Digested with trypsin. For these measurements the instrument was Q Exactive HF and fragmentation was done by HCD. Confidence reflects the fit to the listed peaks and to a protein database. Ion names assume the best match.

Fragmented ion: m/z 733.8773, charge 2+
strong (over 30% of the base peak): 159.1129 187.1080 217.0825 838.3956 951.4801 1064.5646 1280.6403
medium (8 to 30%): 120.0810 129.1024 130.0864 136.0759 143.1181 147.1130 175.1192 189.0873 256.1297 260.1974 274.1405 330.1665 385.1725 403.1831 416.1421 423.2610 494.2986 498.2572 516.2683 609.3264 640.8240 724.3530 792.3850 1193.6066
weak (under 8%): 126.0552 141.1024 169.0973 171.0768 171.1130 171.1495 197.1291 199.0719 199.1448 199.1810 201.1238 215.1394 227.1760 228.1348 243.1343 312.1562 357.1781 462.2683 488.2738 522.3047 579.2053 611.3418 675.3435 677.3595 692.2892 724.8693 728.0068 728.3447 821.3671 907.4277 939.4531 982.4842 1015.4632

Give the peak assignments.
159.1129: a2, 951.4801: y8, 838.3956: y7, 1280.6403: y11, 187.1080: b2, 217.0825: int(SE), 1064.5646: y9, 136.0759: Y immonium, 403.1831: b4, 129.1024: y1-H2O, 385.1725: b4-H2O, 147.1130: y1, 330.1665: int(SEI), 516.2683: b5, 1193.6066: y10, 189.0873: int(SE-CO), 274.1405: b3, 724.3530: y6, 640.8240: y11^2, 494.2986: y4, 423.2610: y3, 260.1974: y2, 256.1297: b3-H2O, 416.1421: int(NDDA), 498.2572: b5-H2O, 130.0864: y1-NH3, 609.3264: y5, 199.0719: int(SE-H2O), 488.2738: a5, 215.1394: int(EI-CO), 243.1343: int(EI), 199.1810: int(II-CO), 724.8693: precursor-H2O^2, 228.1348: int(IN), 821.3671: y7-NH3, 227.1760: int(II), 611.3418: b6-H2O, 312.1562: int(SEI-H2O), 169.0973: b2-H2O

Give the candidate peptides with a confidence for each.
SVSEIINDDAYLK
Assignment confidence: 99%

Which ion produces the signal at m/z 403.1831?
What appears at m/z 403.1831 is b4, namely the first 4 residues (SVSE), charge 1+.

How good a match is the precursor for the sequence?
Computed m/z 733.8723, giving +6.8 ppm error.